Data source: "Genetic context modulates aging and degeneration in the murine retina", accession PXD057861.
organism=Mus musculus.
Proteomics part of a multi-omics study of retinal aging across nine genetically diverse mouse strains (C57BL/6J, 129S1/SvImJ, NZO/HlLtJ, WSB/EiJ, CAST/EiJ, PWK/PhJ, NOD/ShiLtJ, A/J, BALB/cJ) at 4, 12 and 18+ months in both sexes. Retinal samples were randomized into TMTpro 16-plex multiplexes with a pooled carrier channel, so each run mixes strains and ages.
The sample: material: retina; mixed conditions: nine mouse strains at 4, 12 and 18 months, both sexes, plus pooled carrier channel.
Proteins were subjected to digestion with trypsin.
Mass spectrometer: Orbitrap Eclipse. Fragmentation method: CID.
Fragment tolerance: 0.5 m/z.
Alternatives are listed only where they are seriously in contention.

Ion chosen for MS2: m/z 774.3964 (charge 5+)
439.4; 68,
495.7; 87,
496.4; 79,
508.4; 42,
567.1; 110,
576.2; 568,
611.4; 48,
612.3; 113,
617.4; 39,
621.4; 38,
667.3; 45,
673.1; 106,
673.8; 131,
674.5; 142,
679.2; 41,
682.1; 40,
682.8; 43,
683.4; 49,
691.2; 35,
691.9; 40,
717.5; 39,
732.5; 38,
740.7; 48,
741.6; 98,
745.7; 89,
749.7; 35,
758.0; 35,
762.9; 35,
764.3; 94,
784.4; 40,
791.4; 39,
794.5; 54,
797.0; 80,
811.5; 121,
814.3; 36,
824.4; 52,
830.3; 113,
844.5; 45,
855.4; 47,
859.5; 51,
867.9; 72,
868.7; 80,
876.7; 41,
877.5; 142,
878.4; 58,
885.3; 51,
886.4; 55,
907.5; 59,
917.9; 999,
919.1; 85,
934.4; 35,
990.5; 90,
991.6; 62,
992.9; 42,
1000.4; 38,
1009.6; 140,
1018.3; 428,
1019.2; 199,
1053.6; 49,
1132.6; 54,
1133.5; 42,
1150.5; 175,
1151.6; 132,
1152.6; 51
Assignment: (tmtpro)-C(cam)LGELIC(cam)TLNAANVPAGTEVVC(cam)APPTAYIDFAR (prob. 0.90)
Molecular formula: C163[13C]7H272N42[15N]2O52S3
Theoretical neutral mass: 3866.9330 Da
Precursor mass error: +3.3 ppm
Bond coverage: 8 of 32
Species: Mus musculus
Residues whose order the peaks leave open: C1-E4, C7-V14, P15-P24, P25-T26, I29-R33
Annotated peaks:
495.7: b6++
576.2: y10++ or b7++
621.4: y5
764.3: b4
784.4: y6
855.4: y7
877.5: b5
878.4: b5 M+1
917.9: b14++
990.5: b6
991.6: b6 M+1
1018.3: y19++
1053.6: y9
1150.5: y10 or b7